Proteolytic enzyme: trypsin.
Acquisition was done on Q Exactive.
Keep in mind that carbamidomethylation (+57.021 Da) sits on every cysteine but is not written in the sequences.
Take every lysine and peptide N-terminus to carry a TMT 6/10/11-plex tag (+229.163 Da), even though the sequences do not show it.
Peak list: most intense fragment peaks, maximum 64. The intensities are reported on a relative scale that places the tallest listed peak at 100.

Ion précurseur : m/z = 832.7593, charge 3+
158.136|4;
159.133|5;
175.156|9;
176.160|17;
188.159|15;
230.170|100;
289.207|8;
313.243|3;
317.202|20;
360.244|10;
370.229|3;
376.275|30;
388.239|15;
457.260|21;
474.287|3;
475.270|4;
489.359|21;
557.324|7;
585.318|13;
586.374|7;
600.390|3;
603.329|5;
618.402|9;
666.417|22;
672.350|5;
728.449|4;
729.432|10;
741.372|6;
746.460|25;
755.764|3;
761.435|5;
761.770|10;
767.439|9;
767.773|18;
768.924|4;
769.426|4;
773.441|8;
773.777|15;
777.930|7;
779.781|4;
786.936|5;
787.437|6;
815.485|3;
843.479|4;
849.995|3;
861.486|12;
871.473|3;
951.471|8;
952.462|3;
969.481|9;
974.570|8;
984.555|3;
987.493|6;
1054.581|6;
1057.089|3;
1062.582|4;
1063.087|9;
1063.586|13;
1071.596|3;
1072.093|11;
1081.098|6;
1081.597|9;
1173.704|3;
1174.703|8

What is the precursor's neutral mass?
2495.256 Da; that is (m/z − 1.00728) times 3.

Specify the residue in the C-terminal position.
K (lysine).

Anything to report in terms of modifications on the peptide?
Yes (phosphorylation on S5 and phosphorylation on S6).

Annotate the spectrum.
cleaved tag (230.170); a1 (289.207); b1 (317.202); a2 (360.244); b2-H2O (370.229); y1 (376.275); b2 (388.239); b3-H2O (457.260); b3 (475.270); y2 (489.359); b4-H2O (585.318); int(LDK) (586.374); y3-H2O (600.390); b4 (603.329); y3 (618.402); y7²⁺ (666.417); b5-H3PO4 (672.350); y4-H2O (728.449); y4-NH3 (729.432); y4 (746.460); y5-H2O (843.479); y5 (861.486); y6 (974.570)

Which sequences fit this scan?
SASQS[Phospho]S[Phospho]LDKLDQELK
Confidence: 98%
Runners-up: none

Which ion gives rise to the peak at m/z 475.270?
The peak at m/z 475.270 is assigned to b3, which represents the first 3 residues (SAS), charge 1+.

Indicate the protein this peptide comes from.
C-Jun-amino-terminal kinase-interacting protein 4 (SPAG9, O60271), residues 728 to 742.